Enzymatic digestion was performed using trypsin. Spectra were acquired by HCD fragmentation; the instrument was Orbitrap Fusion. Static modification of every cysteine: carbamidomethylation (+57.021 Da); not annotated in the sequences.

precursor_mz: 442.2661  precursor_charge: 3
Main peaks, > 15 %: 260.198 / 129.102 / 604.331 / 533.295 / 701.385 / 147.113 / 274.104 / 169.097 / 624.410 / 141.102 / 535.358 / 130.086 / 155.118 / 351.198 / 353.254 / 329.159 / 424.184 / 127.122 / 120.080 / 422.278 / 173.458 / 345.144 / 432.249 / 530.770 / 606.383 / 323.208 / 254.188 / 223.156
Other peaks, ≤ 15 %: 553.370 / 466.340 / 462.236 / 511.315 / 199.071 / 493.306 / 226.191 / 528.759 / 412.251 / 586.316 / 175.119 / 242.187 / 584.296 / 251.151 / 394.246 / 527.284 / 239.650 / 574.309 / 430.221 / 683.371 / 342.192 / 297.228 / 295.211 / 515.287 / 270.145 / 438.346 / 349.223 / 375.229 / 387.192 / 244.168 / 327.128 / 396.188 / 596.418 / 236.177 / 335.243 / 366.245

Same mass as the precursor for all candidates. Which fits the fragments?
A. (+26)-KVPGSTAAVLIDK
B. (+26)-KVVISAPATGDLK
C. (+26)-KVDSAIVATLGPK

Answer: B

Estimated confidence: highly likely
Identified fragments: 127.122 a(1); 129.102 y(1)-H2O; 130.086 y(1)-NH3; 141.102 internal-AP-CO; 147.113 y(1); 155.118 b(1); 169.097 internal-AP; 226.191 a(2); 236.177 b(2)-H2O; 242.187 y(2)-H2O; 254.188 b(2); 260.198 y(2); 270.145 internal-PAT; 274.104 internal-TGD; 335.243 b(3)-H2O; 342.192 y(7)-H2O^2; 345.144 internal-ATGD; 351.198 y(7)^2; 353.254 b(3); 375.229 y(3); 430.221 y(9)^2; 432.249 y(4); 438.346 a(4); 466.340 b(4); 515.287 y(5)-H2O; 533.295 y(5); 535.358 b(5)-H2O; 553.370 b(5); 586.316 y(6)-H2O; 596.418 a(6); 604.331 y(6); 624.410 b(6); 683.371 y(7)-H2O; 701.385 y(7)